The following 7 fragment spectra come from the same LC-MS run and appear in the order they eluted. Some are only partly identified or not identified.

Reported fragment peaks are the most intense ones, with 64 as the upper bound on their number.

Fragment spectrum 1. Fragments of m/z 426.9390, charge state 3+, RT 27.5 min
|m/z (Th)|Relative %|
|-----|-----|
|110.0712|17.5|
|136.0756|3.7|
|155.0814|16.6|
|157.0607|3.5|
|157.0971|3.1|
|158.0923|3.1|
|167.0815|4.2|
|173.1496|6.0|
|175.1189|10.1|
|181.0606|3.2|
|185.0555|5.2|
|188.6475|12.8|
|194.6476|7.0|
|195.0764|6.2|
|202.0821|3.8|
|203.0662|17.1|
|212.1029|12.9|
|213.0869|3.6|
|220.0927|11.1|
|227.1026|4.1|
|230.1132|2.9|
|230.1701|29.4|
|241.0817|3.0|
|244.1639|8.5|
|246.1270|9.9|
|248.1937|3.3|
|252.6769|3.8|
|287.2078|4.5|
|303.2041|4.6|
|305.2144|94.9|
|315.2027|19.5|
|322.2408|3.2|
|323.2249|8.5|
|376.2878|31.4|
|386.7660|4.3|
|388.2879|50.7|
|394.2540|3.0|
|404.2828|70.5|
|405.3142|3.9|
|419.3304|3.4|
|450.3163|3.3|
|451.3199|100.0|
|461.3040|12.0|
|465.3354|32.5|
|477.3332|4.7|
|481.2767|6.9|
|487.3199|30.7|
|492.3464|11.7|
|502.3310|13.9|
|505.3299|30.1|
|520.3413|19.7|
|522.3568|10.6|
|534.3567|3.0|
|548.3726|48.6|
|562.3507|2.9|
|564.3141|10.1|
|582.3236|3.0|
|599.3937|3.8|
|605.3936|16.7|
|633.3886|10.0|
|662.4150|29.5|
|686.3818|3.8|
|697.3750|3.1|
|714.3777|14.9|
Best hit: K[TMTpro]SPGGPK[TMTpro] [55%]; [TMTpro]-KSPGGPK[TMTpro] [15%]
Peaks accounted for for the leading candidate: 212.1029 internal-PGG, 303.2041 y3++, 305.2144 tag ion, 405.3142 a1+, 451.3199 y1+, 492.3464 a2+, 502.3310 b2-H2O+, 520.3413 b2+, 548.3726 y2+, 605.3936 y3+, 662.4150 y4+

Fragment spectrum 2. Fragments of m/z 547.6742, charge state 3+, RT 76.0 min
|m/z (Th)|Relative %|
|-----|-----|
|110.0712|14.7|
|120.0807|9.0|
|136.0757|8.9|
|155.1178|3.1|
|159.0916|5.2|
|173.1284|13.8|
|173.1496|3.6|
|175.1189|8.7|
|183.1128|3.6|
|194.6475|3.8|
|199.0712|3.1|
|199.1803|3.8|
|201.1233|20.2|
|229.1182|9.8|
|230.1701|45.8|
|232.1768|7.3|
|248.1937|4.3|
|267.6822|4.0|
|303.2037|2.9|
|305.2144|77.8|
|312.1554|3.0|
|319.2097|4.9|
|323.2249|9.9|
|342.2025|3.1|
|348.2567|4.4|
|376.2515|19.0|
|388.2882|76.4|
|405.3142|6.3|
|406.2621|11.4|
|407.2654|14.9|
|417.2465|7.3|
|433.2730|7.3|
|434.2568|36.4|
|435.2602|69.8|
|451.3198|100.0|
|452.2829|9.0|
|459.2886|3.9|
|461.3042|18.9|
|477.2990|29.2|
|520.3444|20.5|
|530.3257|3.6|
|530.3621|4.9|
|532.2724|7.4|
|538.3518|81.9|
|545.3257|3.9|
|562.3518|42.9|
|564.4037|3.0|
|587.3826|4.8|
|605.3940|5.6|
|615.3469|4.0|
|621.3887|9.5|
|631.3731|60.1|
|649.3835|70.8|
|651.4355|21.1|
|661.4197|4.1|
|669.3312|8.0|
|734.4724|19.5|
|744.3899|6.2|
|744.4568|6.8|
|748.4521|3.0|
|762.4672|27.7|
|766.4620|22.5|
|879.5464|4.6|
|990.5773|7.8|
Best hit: K[TMTpro]ESILDLSK[TMTpro] [98%]
Calculated mass: 1640.0006 Da
Intensity explained: 56%
Protein's organism: Mus musculus
Order not shown by the fragments: K1-E2
Peaks accounted for: 173.1284 internal-SI-CO, 183.1128 internal-SI-H2O, 201.1233 internal-SI, 229.1182 internal-LD, 305.2144 tag ion, 342.2025 internal-ILD, 405.3142 a1+, 451.3198 y1+, 520.3444 y2-H2O+, 538.3518 y2+, 545.3257 b2-NH3+, 562.3518 b2+, 621.3887 a3+, 631.3731 b3-H2O+, 649.3835 b3+, 651.4355 y3+, 734.4724 a4+, 744.4568 b4-H2O+, 748.4521 y4-H2O+, 762.4672 b4+, 766.4620 y4+, 879.5464 y5+, 990.5773 b6+

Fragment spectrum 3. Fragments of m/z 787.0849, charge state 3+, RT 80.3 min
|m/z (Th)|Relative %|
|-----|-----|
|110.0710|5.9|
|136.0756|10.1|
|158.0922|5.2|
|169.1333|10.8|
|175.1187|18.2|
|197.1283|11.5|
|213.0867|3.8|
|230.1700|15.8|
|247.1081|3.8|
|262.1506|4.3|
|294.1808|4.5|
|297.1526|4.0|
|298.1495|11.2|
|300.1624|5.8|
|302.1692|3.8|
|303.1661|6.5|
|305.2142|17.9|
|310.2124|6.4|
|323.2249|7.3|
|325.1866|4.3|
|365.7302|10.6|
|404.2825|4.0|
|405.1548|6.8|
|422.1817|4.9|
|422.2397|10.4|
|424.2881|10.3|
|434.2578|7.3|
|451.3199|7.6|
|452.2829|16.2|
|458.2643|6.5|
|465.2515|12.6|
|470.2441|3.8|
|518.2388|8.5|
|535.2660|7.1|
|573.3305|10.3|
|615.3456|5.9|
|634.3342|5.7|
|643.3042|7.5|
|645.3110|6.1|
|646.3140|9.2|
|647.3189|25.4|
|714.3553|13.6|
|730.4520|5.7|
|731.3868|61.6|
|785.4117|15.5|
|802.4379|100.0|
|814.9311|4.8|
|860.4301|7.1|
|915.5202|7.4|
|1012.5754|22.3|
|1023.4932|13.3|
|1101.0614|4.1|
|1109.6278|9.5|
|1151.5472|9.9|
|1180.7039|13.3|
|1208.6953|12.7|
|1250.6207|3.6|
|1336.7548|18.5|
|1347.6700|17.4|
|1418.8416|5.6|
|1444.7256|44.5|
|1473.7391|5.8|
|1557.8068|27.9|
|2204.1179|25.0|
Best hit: [TMTpro]-ERPDLPPVQYEPVLC[Carbamidomethyl]SR [99%]
Calculated mass: 2358.2327 Da
Intensity explained: 72%
Protein's organism: Mus musculus
Order not shown by the fragments: R2-D4
Peaks accounted for: 136.0756 imm Y, 158.0922 y1-NH3+, 169.1333 internal-PV-CO, 175.1187 y1+, 197.1283 internal-PV, 213.0867 internal-PD, 262.1506 y2+, 294.1808 internal-PPV, 305.2142 tag ion, 310.2124 internal-PVL, 325.1866 internal-PVQ, 405.1548 y3-NH3+, 422.1817 y3+, 422.2397 internal-PPVQ, 434.2578 b1+, 458.2643 b5++, 470.2441 internal-PVLC[Carbamidomethyl], 518.2388 y4-NH3+, 535.2660 y4+, 573.3305 b2-NH3+, 634.3342 y5+, 714.3553 y6-NH3+, 731.3868 y6+, 785.4117 b4-NH3+, 802.4379 b4+, 814.9311 b11++, 860.4301 y7+, 915.5202 b5+, 1012.5754 b6+, 1023.4932 y8+, 1109.6278 b7+, 1151.5472 y9+, 1180.7039 a8+, 1208.6953 b8+, 1250.6207 y10+, 1336.7548 b9+, 1347.6700 y11+, 1444.7256 y12+, 1557.8068 y13+

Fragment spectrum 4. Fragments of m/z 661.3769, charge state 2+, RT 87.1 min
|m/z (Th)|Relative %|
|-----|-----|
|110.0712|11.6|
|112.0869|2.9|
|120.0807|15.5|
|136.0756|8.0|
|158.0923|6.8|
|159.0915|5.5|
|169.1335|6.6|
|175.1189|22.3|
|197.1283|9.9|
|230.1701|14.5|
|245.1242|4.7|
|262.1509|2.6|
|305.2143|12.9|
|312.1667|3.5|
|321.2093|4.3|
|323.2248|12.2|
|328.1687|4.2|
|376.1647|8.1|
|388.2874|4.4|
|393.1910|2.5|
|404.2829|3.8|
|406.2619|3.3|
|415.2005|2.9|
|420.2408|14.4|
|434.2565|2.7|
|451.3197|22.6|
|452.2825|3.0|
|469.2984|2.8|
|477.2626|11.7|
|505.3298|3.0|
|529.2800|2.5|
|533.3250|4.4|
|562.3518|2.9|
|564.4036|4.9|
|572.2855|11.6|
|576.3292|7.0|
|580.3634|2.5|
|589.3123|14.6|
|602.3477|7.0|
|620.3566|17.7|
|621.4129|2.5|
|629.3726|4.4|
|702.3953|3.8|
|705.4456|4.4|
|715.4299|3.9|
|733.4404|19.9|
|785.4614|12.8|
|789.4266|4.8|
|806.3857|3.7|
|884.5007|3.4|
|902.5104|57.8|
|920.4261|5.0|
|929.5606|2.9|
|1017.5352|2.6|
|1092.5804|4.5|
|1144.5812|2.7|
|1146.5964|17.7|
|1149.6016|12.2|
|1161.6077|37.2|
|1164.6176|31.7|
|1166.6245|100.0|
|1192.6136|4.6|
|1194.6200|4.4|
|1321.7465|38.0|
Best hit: [TMTpro]-DLSLPVMSR [99%]
Calculated mass: 1320.7396 Da
Intensity explained: 41%
Protein's organism: Mus musculus
Order not shown by the fragments: P5-V6
Peaks accounted for: 112.0869 imm R-NH3, 158.0923 y1-NH3+, 175.1189 y1+, 245.1242 y2-NH3+, 262.1509 y2+, 305.2143 tag ion, 328.1687 internal-PVM, 376.1647 y3-NH3+, 393.1910 y3+, 415.2005 internal-PVMS, 420.2408 b1+, 505.3298 a2+, 533.3250 b2+, 572.2855 y5-NH3+, 589.3123 y5+, 602.3477 b3-H2O+, 620.3566 b3+, 702.3953 y6+, 705.4456 a4+, 715.4299 b4-H2O+, 733.4404 b4+, 789.4266 y7+, 884.5007 y8-H2O+, 902.5104 y8+, 929.5606 b6+, 1321.7465 p+

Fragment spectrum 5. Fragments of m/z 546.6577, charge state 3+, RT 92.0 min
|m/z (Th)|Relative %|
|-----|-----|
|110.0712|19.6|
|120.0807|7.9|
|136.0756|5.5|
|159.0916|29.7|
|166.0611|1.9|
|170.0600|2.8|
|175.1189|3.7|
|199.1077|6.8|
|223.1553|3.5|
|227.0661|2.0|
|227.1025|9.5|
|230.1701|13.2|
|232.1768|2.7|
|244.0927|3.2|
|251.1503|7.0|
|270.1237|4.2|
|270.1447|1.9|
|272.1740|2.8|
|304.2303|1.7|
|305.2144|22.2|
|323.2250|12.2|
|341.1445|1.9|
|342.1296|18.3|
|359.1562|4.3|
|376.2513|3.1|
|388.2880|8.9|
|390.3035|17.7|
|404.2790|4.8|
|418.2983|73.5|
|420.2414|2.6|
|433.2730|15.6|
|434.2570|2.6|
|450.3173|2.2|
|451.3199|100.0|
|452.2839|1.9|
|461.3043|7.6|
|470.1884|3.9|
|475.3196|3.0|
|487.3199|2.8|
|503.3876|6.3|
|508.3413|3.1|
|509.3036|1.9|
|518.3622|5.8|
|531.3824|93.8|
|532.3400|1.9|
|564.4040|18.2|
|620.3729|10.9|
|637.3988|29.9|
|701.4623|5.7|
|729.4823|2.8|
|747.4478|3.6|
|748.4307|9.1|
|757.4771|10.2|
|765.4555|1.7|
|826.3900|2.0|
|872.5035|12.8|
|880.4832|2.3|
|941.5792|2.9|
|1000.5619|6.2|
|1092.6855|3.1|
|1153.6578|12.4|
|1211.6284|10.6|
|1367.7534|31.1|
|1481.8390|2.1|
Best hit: [TMTpro]-LLPEDQWK[TMTpro] via the M+1 peak [99%]
Calculated mass: 1635.9481 Da
Intensity explained: 65%
Protein's organism: Mus musculus
Order not shown by the fragments: P3-E4
Peaks accounted for: 159.0916 imm W, 199.1077 internal-PE-CO, 227.1025 internal-PE, 244.0927 internal-DQ, 305.2144 tag ion, 342.1296 internal-PED, 390.3035 a1+, 418.2983 b1+, 451.3199 y1+, 470.1884 internal-PEDQ, 503.3876 a2+, 531.3824 b2+, 620.3729 y2-NH3+, 637.3988 y2+, 729.4823 a4+, 747.4478 y3-H2O+, 748.4307 y3-NH3+, 757.4771 b4+, 765.4555 y3+, 872.5035 b5+, 880.4832 y4+, 1000.5619 b6+

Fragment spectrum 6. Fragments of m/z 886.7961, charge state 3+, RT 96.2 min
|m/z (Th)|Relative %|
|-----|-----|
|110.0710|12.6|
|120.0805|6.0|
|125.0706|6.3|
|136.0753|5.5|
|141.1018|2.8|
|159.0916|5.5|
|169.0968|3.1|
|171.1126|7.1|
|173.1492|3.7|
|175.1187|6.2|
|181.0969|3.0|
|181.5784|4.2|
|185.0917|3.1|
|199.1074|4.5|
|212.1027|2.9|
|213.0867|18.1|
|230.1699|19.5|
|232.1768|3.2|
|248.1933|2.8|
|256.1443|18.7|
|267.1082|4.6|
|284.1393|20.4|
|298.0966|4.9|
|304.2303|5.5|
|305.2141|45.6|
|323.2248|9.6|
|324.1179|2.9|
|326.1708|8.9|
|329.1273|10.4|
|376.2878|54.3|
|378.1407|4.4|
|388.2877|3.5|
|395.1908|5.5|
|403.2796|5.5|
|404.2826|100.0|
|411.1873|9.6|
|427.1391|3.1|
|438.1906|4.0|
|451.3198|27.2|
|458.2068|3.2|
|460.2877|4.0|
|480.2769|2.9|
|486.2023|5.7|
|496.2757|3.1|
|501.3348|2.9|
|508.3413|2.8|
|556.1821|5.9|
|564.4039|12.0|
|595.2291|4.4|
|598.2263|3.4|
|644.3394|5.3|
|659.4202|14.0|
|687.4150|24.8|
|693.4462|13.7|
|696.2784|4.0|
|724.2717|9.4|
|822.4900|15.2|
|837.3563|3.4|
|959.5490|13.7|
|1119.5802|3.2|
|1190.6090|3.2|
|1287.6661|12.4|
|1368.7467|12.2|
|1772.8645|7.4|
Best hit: [TMTpro]-VPWPTPDLC[Carbamidomethyl]PAC[Carbamidomethyl]HEEIK[TMTpro] via the M+1 peak [99%]
Calculated mass: 2656.3639 Da
Intensity explained: 79%
Protein's organism: Mus musculus
Order not shown by the fragments: P4-T5, P6-C9
Peaks accounted for: 110.0710 imm H, 141.1018 internal-PA-CO, 159.0916 imm W, 169.0968 internal-PA, 171.1126 internal-PT-CO, 181.0969 internal-PT-H2O, 185.0917 internal-PD-CO, 199.1074 internal-PT, 213.0867 internal-PD, 256.1443 internal-PW-CO, 267.1082 internal-HE, 284.1393 internal-PW, 298.0966 internal-C[Carbamidomethyl]H, 305.2141 tag ion, 326.1708 internal-PDL, 329.1273 internal-C[Carbamidomethyl]PA, 376.2878 a1+, 404.2826 b1+, 411.1873 internal-PTPD, 427.1391 internal-C[Carbamidomethyl]HE, 451.3198 y1+, 480.2769 y5++, 486.2023 internal-PDLC[Carbamidomethyl], 501.3348 b2+, 556.1821 internal-C[Carbamidomethyl]HEE, 564.4039 y2+, 595.2291 internal-PAC[Carbamidomethyl]HE, 644.3394 y8++, 659.4202 a3+, 687.4150 b3+, 693.4462 y3+, 724.2717 internal-PAC[Carbamidomethyl]HEE, 822.4900 y4+, 959.5490 y5+, 1119.5802 y6+, 1190.6090 y7+, 1287.6661 y8+, 1772.8645 y12+

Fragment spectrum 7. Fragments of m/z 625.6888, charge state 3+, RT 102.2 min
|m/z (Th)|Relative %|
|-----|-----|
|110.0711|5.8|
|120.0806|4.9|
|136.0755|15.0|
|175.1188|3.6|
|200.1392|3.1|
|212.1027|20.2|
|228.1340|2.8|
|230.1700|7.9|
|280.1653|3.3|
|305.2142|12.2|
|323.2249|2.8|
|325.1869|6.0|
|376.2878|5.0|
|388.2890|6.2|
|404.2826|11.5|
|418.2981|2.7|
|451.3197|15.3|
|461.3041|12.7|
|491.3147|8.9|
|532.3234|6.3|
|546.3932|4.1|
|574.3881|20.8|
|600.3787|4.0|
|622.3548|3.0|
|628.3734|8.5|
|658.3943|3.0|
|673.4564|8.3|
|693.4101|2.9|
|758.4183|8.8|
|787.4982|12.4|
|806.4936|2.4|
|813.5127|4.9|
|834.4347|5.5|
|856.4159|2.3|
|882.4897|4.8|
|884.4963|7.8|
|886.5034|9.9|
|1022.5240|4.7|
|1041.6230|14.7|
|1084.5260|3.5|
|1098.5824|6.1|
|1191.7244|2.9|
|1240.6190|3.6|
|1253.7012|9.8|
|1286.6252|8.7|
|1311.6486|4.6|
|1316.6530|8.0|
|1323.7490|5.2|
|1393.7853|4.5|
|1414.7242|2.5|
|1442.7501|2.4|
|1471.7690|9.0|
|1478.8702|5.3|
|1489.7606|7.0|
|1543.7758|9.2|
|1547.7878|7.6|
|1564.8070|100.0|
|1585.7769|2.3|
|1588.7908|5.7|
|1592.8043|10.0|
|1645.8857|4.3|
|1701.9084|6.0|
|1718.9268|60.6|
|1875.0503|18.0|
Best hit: [TMTpro]-VSMPDVELNLK[TMTpro] + a sodium ion in place of a proton (+21.982 Da) (site open) [90%]
Protein's organism: Mus musculus
Peaks accounted for: 305.2142 tag ion, 376.2878 a1+, 404.2826 b1+, 451.3197 y1+, 491.3147 b2+, 546.3932 y2-H2O+, 622.3548 b3+, 834.4347 b5+, 1041.6230 y6+, 1084.5260 b7+, 1253.7012 y8+, 1311.6486 b9+, 1471.7690 y10+, 1875.0503 p+

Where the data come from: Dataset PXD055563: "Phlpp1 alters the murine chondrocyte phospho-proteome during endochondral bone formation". Taxon: Mus musculus. Sample details: material: chondrocytes; extract: total protein (unenriched); fraction: 08. Protein cleavage by trypsin. Measurements were performed with Orbitrap Fusion Lumos as the instrument.